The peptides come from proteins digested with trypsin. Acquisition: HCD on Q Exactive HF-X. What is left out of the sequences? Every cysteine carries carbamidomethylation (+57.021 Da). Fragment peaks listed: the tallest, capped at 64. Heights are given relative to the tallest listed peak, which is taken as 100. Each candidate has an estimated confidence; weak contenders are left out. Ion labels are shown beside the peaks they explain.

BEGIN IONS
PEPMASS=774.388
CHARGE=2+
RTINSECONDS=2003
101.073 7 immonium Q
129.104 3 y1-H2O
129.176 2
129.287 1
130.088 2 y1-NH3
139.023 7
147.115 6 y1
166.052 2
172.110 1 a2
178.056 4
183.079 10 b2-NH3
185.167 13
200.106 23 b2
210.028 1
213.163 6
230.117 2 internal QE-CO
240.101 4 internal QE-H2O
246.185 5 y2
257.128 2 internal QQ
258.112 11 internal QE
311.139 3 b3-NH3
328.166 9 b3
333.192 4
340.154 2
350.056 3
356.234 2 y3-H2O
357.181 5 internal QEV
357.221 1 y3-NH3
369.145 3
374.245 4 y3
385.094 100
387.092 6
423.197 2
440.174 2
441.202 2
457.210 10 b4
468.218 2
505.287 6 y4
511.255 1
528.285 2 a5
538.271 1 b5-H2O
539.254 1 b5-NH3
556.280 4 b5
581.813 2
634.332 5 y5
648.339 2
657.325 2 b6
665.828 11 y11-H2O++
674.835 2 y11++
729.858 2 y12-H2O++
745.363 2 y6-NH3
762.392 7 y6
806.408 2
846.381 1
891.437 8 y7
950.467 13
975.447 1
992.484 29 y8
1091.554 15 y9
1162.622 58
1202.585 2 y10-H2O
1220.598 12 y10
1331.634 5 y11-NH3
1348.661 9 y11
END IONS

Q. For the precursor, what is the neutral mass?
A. Applying (m/z − 1.00728) × 2 yields 1546.761 Da.

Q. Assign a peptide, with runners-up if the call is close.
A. AQQEVTEQEMQVK
Probability: 90%
Next best: none close

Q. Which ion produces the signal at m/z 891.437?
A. Ion: y7. m/z: 891.437. Corresponds to the last 7 residues (EQEMQVK), charge 1+.

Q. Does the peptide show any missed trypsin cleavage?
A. It has none.

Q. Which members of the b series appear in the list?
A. b2, b3, b4, b5 and b6.

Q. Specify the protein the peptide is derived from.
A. Flotillin (CKN69_01455, A0A2R7ZYP2, Carnobacterium divergens), residues 277 to 289 (other genes whose proteins hold it: 1).